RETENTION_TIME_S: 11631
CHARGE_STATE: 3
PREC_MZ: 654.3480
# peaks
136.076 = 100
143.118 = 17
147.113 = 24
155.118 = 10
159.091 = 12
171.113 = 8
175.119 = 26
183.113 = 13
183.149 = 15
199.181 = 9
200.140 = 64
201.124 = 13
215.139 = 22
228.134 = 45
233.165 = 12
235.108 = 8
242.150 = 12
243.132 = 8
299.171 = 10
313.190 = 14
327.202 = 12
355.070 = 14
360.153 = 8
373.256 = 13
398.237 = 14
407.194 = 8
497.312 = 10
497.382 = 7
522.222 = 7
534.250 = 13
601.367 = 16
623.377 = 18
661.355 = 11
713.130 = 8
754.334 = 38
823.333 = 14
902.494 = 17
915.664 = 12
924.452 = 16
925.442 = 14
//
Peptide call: NIVAVAAGVIEGLGYGDNTK
Certainty: 90%
Elemental formula: C86H141N23O29 | Cleavages seen: 8 of 19 | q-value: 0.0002 | Measured neutral mass: 1960.022 Da | Residues whose order the peaks leave open: N1-I2, A6-E11, G12-L13, G14-Y15, G16-T19
Labelled peaks: 147.11 [y1 +K], 534.25 [y5], 754.33 [y7 +GY], 924.45 [y9 +GL], 228.13 [b2 +NI], 327.20 [b3 +V], 398.24 [b4 +A], 497.31 [b5 +V], 200.14 [a2], 143.12 [int. VA-CO], 171.11 [int. VA], 215.14 [int. IE-CO], 242.15 [int. AVA], 243.13 [int. IE], 299.17 [int. VAAG], 136.08 [immonium Y]

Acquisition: In terms of species, the sample is from Schistosoma mansoni. Experimental condition: material: male head; time: adult, 45 days after mouse infection; sex: male. Proteolysis: trypsin.